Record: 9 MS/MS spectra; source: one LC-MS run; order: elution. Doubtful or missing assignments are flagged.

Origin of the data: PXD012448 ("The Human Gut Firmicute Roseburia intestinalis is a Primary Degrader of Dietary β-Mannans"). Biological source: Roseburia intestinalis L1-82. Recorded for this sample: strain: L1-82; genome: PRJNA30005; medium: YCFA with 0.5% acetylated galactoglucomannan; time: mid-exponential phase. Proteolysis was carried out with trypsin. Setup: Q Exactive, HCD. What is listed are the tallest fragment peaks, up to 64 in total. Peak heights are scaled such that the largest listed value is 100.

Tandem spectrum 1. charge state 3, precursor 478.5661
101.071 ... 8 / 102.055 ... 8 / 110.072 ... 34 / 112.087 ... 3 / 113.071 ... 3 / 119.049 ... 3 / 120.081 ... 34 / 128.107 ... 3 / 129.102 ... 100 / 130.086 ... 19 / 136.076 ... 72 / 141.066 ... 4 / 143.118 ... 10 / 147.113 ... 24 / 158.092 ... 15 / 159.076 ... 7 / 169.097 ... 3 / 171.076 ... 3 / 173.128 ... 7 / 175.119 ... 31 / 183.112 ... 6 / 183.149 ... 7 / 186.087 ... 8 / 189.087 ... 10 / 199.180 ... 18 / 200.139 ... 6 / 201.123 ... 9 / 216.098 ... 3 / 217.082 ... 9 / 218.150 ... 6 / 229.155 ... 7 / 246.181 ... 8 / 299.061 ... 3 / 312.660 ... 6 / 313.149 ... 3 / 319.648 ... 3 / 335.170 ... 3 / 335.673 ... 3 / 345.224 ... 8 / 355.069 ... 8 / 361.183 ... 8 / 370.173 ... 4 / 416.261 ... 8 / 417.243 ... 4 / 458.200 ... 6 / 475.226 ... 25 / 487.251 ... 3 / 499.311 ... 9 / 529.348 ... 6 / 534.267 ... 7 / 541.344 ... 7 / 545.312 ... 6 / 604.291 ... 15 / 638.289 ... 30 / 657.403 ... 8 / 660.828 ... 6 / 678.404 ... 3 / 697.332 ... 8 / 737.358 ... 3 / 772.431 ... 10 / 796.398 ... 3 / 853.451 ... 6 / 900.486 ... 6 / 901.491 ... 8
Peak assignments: 112.087: imm(R-17); 120.081: imm(F); 136.076: imm(Y); 158.092: y1-17; 175.119: y1; 313.149: b3-17; 319.648: y5^2; 361.183: y3; 370.173: b4-17; 458.200: y4-17; 475.226: y4; 534.267: b5; 638.289: y5; 697.332: b6; 737.358: y6; 796.398: b7
Proposed sequence: [Carbamidomethyl]-SGKGFYVYNADR
Confidence: 0.45
Not ruled out: SGK[Carbamidomethyl]GFYVYNADR - 0.25; other - 0.30
The peaks do not settle the modification site.

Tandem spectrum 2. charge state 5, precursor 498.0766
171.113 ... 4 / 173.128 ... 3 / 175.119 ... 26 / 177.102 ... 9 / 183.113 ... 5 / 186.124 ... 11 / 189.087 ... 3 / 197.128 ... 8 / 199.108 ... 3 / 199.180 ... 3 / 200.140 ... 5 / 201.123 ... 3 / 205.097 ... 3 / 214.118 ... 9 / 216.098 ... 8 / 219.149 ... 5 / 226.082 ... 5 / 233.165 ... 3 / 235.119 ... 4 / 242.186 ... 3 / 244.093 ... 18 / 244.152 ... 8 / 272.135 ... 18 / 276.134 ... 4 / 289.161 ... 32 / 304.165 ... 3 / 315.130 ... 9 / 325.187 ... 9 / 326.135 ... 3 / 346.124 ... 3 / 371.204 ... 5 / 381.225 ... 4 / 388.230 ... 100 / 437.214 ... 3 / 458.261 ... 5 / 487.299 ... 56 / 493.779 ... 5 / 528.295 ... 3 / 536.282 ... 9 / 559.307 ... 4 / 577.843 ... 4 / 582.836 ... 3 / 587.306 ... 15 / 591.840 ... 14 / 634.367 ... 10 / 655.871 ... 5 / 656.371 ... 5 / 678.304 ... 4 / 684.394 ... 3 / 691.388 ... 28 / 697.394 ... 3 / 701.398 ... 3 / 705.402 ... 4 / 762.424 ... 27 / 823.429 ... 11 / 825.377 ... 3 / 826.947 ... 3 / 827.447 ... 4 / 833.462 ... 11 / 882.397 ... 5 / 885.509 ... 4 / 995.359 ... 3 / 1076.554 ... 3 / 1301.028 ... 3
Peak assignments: 171.113: internal-IG; 173.128: internal-IS-28; 175.119: y1; 177.102: internal-GF-28; 183.113: internal-IS-18; 186.124: internal-GK; 197.128: internal-PV; 199.108: internal-TP; 201.123: internal-IS; 205.097: internal-GF; 214.118: internal-VN; 216.098: internal-NE-28; 226.082: internal-NE-18; 242.186: b2; 244.093: internal-NE; 244.152: y4^2; 272.135: y2-17; 276.134: internal-AGF; 289.161: y2; 304.165: internal-GFV; 315.130: internal-NEA; 325.187: internal-PVQ; 346.124: internal-SEE; 371.204: y3-17; 388.230: y3; 458.261: b4; 487.299: y4; 493.779: b9^2; 559.307: a5; 582.836: b11-18^2; 587.306: b5; 591.840: b11^2; 634.367: y5; 655.871: b12^2; 656.371: b12^2+i; 691.388: y6; 705.402: b13^2; 762.424: y7; 826.947: b15^2; 827.447: b15^2+i; 833.462: y8; 885.509: b8; 1076.554: y10
Proposed sequence: KISEEIGKTPVQVNEAAGFVVNR via the M+1 peak
Confidence: 0.99

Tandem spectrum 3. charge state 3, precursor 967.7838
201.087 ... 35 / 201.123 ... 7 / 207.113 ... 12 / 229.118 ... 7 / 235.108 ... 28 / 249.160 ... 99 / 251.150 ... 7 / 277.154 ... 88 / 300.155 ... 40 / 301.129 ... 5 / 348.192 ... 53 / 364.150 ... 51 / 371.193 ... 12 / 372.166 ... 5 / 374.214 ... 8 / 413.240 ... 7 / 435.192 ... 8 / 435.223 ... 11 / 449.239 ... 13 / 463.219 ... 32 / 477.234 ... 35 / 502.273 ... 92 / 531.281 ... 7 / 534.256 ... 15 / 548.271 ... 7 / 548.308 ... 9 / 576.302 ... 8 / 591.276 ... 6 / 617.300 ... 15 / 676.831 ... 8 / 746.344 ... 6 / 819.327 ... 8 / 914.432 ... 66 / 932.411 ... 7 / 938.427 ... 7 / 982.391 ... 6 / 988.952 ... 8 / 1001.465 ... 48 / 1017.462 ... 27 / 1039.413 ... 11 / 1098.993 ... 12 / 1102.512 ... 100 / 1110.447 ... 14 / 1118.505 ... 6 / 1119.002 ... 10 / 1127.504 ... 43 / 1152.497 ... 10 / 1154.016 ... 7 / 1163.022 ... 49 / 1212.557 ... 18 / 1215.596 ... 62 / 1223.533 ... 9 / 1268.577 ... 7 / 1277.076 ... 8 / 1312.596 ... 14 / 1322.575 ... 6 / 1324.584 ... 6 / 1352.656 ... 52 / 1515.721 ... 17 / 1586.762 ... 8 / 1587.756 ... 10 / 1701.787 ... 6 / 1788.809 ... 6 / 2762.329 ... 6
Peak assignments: 201.087: internal-AE; 201.123: internal-EV-28; 207.113: internal-YA-28; 229.118: internal-EV; 235.108: internal-YA; 249.160: a2; 251.150: internal-HI; 277.154: b2; 300.155: internal-AEV; 301.129: internal-YH; 348.192: b3; 364.150: internal-YAE; 371.193: internal-AEVA; 372.166: internal-AYH; 374.214: y4; 449.239: a4; 463.219: internal-YAEV; 477.234: b4; 502.273: y6; 548.308: a5; 576.302: b5; 617.300: y7; 676.831: y14^2; 746.344: y8; 914.432: y10; 938.427: y19^2; 988.952: y20^2; 1001.465: y11; 1017.462: y21^2; 1098.993: y22^2; 1102.512: y12; 1118.505: y23-18^2; 1119.002: y23-18^2+i; 1127.504: y23^2; 1154.016: y24-18^2; 1163.022: y24^2; 1212.557: y25^2; 1215.596: y13; 1277.076: y26^2; 1312.596: y27^2; 1352.656: y14; 1515.721: y15; 1586.762: y16; 1587.756: y16+i; 1701.787: y17; 1788.809: y18
Proposed sequence: IYAEVAGYGTSSDAYHITSPAEDGAGAAR via the M+1 peak
Confidence: 0.99
From protein: 3-oxoacyl-[acyl-carrier-protein] synthase 2 (fabF, A0AAQ2Z629) | Protein's organism: Roseburia intestinalis

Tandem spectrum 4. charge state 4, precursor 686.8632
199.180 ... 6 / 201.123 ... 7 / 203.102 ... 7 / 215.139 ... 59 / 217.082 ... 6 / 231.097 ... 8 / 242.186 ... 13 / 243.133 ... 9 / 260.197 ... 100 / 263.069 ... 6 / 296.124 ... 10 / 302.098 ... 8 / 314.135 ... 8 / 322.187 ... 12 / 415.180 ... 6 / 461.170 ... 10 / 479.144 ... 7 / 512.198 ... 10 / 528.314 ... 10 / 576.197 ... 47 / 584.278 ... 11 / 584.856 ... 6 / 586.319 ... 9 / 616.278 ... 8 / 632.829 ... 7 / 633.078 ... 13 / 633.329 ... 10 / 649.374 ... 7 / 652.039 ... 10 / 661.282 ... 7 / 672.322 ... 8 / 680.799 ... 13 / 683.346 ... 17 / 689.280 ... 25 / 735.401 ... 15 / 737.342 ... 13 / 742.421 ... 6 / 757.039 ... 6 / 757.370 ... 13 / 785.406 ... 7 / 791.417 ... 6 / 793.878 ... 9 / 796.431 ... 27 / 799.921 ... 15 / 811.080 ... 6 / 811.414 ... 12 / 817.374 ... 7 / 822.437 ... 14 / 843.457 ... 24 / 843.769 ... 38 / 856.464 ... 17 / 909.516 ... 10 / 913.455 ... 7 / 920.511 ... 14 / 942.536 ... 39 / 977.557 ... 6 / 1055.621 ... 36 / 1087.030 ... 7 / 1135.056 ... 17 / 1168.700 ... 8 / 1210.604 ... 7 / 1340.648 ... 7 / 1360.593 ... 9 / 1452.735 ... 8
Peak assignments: 201.123: internal-VT; 215.139: b2; 217.082: internal-SE; 242.186: y2-18; 243.133: internal-LE; 260.197: y2; 263.069: internal-M[Oxidation]D; 296.124: internal-PSE-18; 302.098: internal-EGD; 314.135: internal-PSE; 415.180: internal-LEGD; 461.170: internal-PSEM[Oxidation]; 479.144: internal-SEM[Oxidation]D; 528.314: y9^2; 576.197: internal-PSEM[Oxidation]D; 584.856: y10^2; 586.319: y5; 632.829: y22^4; 633.078: y22^4+i; 633.329: y22^4+2i; 649.374: y11^2; 689.280: internal-PSEM[Oxidation]DI; 735.401: y13^2; 742.421: y6; 791.417: y14-17^2; 799.921: y14^2; 811.080: y21^3; 811.414: y21^3+i; 856.464: y15^2; 920.511: y16^2; 942.536: y8; 1055.621: y9; 1168.700: y10
Proposed sequence: TLPSEM[Oxidation]DIKLEGDEIIVTRPNDLK via the M+2 peak
Confidence: 0.99
From protein: Large ribosomal subunit protein uL6 (rplF, A0AAQ2UDQ9) | Protein's organism: Roseburia intestinalis

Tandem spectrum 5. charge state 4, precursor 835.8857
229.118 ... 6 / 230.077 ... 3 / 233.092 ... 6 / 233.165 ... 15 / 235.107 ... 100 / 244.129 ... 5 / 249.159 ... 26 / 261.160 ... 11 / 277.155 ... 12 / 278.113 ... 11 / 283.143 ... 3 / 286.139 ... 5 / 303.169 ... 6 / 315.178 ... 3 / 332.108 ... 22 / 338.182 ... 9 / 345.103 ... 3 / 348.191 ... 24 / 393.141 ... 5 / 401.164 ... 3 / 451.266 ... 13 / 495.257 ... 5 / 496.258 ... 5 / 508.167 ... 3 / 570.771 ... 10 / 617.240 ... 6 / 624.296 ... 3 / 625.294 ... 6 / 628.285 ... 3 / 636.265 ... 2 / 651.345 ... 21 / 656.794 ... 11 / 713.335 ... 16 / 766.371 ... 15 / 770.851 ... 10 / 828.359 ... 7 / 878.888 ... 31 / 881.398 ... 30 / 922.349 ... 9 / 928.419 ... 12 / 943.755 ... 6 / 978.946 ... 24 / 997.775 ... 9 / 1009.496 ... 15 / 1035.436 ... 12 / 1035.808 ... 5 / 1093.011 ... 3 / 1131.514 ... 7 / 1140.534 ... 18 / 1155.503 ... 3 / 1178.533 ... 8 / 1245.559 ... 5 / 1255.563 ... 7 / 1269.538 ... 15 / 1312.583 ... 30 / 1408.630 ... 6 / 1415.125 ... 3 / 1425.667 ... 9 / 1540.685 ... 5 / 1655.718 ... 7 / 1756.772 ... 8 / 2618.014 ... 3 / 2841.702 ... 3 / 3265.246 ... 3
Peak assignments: 229.118: internal-DL; 230.077: internal-ND; 235.107: b2; 244.129: internal-DK; 249.159: internal-YI-28; 277.155: internal-YI; 278.113: internal-YN; 286.139: internal-DLG; 332.108: internal-TDD; 338.182: y2; 345.103: internal-NDD; 348.191: b3; 393.141: internal-YND; 401.164: internal-DDLG; 451.266: y3; 508.167: internal-YNDD; 570.771: y9^2; 625.294: b5; 628.285: y10^2; 651.345: y5; 656.794: y11^2; 713.335: y12^2; 766.371: y6; 770.851: y13^2; 828.359: y14^2; 878.888: y15^2; 881.398: y7; 928.419: y16^2; 978.946: y17^2; 997.775: y26^3; 1009.496: y8; 1140.534: y9; 1155.503: b10; 1178.533: y21^2; 1255.563: y10; 1269.538: b11; 1312.583: y11; 1408.630: y12-17; 1425.667: y12; 1540.685: y13; 1655.718: y14; 1756.772: y15
Proposed sequence: AYIYNDDKGDNITVTDDLGDMKDDAELYR via the M+2 peak
Confidence: 0.99

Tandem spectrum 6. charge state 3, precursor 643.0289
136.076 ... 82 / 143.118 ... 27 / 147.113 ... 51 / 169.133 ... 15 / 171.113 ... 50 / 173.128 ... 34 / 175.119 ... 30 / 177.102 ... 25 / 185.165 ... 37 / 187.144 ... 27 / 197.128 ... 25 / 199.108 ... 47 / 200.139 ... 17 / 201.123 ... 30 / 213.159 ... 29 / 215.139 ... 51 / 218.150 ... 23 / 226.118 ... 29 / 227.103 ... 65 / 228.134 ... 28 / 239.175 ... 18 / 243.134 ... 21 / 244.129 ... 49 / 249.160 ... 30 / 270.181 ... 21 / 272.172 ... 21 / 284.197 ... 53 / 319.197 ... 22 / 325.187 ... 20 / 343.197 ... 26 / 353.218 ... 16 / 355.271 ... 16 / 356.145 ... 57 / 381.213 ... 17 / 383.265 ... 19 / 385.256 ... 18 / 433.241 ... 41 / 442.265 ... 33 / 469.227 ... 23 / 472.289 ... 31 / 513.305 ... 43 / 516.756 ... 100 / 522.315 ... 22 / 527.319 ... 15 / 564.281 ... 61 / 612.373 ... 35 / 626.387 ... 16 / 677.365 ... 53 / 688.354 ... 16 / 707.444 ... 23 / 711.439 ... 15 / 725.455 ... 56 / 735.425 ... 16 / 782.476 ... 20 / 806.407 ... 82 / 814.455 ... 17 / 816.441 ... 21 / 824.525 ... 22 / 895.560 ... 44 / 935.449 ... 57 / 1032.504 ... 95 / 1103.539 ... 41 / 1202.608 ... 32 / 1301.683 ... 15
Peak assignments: 143.118: a2; 147.113: y1; 171.113: b2; 185.165: internal-LV-28; 199.108: internal-PE-28; 200.139: y2-18; 201.123: y2-17; 213.159: internal-LV; 215.139: internal-EL-28; 218.150: y2; 227.103: internal-PE; 243.134: internal-EL; 244.129: internal-N[Deamidated]K; 270.181: internal-GLV; 284.197: b3; 319.197: y3; 343.197: internal-VN[Deamidated]K; 355.271: a4; 356.145: internal-PEE; 383.265: b4; 433.241: y4; 442.265: internal-VN[Deamidated]KV; 469.227: internal-PEEL; 516.756: y9^2; 564.281: y5; 626.387: b6; 677.365: y6; 707.444: b7-18; 725.455: b7; 806.407: y7; 824.525: b8; 895.560: b9; 935.449: y8; 1032.504: y9; 1103.539: y10; 1202.608: y11; 1301.683: y12
Proposed sequence: IGLVN[Deamidated]KVVAPEELMNTAK
Confidence: 0.90
From protein: short-chain-enoyl-CoA hydratase (crt, C7G753) | Protein's organism: Roseburia intestinalis

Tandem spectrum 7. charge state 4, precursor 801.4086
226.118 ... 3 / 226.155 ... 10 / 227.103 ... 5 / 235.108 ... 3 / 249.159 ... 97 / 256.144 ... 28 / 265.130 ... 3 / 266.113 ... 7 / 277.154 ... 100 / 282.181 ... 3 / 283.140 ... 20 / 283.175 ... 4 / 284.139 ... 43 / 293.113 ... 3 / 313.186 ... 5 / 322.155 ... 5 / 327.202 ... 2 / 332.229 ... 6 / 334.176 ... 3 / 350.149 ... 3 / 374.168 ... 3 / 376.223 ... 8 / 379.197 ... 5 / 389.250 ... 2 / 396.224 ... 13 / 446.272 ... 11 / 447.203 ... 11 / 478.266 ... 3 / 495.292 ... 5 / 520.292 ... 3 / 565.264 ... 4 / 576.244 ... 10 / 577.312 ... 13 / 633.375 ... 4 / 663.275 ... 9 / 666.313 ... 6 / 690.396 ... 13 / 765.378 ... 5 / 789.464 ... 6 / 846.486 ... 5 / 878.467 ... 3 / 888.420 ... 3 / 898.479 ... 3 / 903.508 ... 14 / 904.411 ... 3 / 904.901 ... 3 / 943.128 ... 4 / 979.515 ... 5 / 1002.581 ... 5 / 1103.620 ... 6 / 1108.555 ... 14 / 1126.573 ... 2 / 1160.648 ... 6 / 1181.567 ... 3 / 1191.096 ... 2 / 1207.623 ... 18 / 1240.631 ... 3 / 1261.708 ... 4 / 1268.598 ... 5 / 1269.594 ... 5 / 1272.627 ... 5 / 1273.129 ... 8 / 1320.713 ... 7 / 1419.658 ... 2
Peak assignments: 226.155: internal-PK; 227.103: internal-PE; 249.159: a2; 256.144: internal-PW-28; 277.154: b2; 284.139: internal-PW; 293.113: internal-YE; 313.186: internal-SPK; 322.155: internal-WY-28; 327.202: internal-NVL; 332.229: y2; 350.149: internal-WY; 374.168: internal-PEF; 376.223: b3; 446.272: y3; 447.203: internal-PWY; 576.244: internal-PWYE; 577.312: y4; 663.275: internal-PWYES; 690.396: y5; 789.464: y6; 903.508: y7; 943.128: y24^3; 1002.581: y8; 1103.620: y9; 1126.573: y20^2; 1160.648: y10; 1191.096: y21^2; 1240.631: y22-64^2; 1272.627: y22^2; 1273.129: y22^2+i
Proposed sequence: LYVPWYESPKPEFTGM[Oxidation]TGTVNVLMNK[Carbamidomethyl]K
Confidence: 0.65
Not ruled out: LYVPWYESPKPEFTGM[Oxidation]TGTVNVLMNKK[Carbamidomethyl] - 0.05; other - 0.30
The peaks do not settle the modification site.

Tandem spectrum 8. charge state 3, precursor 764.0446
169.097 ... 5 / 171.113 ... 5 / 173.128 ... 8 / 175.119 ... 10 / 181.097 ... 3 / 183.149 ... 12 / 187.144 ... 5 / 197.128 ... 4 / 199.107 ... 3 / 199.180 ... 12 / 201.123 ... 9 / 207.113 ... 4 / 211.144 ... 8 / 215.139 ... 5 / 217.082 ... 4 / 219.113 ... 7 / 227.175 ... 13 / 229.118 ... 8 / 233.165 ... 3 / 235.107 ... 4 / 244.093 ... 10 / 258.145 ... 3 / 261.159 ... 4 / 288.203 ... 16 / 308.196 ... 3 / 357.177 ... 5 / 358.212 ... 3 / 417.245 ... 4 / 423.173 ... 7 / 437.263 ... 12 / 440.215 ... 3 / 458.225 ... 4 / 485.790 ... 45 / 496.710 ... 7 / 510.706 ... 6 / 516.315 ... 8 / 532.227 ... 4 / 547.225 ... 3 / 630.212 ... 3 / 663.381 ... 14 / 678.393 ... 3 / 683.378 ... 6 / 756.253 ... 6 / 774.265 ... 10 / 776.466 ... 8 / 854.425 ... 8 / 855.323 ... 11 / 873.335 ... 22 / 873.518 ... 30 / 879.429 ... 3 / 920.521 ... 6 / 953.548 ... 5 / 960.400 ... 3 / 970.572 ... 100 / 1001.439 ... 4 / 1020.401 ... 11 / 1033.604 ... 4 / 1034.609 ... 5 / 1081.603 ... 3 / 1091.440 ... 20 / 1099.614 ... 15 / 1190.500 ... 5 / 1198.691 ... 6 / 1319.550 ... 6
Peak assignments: 171.113: internal-AV; 175.119: y1; 183.149: internal-PL-28; 201.123: internal-VE-28; 211.144: internal-PL; 219.113: internal-FA; 229.118: internal-VE; 233.165: internal-LF-28; 261.159: internal-LF; 288.203: y2; 308.196: internal-PPL; 358.212: internal-PLF; 417.245: y3; 437.263: y7^2; 485.790: y8^2; 510.706: b9^2; 516.315: y4; 630.212: b5; 663.381: y5; 683.378: internal-PPLFVE; 756.253: b7-18; 774.265: b7; 776.466: y6; 855.323: b8-18; 873.335: b8; 873.518: y7; 953.548: y8-17; 970.572: y8; 1020.401: b9; 1081.603: y9-18; 1091.440: b10; 1099.614: y9; 1190.500: b11; 1198.691: y10; 1319.550: b12
Proposed sequence: MC[Carbamidomethyl]SHNGSVFAVEPPLFVELR via the M+1 peak
Confidence: 0.99
From protein: Elongation factor P (efp, C7GF78) | Protein's organism: Roseburia intestinalis

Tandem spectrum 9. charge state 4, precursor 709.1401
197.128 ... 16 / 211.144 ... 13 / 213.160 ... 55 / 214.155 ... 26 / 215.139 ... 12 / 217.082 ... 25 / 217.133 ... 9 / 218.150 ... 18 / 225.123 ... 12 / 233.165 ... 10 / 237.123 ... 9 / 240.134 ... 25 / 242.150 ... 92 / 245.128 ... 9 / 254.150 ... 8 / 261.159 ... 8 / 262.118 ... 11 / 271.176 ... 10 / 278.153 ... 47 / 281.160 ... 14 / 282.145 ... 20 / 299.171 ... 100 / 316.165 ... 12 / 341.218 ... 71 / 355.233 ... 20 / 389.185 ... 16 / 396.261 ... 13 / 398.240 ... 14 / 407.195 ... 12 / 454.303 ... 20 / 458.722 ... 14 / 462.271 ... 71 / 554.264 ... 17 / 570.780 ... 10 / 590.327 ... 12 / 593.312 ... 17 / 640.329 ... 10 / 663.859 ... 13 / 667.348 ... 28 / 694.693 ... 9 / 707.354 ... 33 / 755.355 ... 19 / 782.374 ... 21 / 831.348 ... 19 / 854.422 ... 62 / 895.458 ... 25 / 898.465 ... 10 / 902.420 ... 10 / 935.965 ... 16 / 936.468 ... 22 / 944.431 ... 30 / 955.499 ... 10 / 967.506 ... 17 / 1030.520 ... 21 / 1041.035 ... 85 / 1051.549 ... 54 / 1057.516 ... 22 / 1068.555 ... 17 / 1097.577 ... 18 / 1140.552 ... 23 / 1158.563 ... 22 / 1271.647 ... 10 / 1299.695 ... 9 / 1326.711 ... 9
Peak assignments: 271.176: a3; 278.153: y2; 281.160: b3-18; 282.145: b3-17; 299.171: b3; 341.218: internal-VLQ; 355.233: internal-LQL; 389.185: y3-18; 396.261: internal-PIGK; 398.240: b4; 407.195: y3; 454.303: internal-IVLQ; 554.264: y4; 590.327: y10^2; 640.329: internal-PIGKED; 663.859: y11^2; 667.348: y5; 782.374: y6; 895.458: y7; 935.965: y16^2; 936.468: y16^2+i; 1041.035: y18^2; 1051.549: y9; 1097.577: y19^2; 1326.711: y11
Proposed sequence: NAIVLQLPIGKEDDFKGVIDLFEMK via the M+1 peak
Confidence: 0.98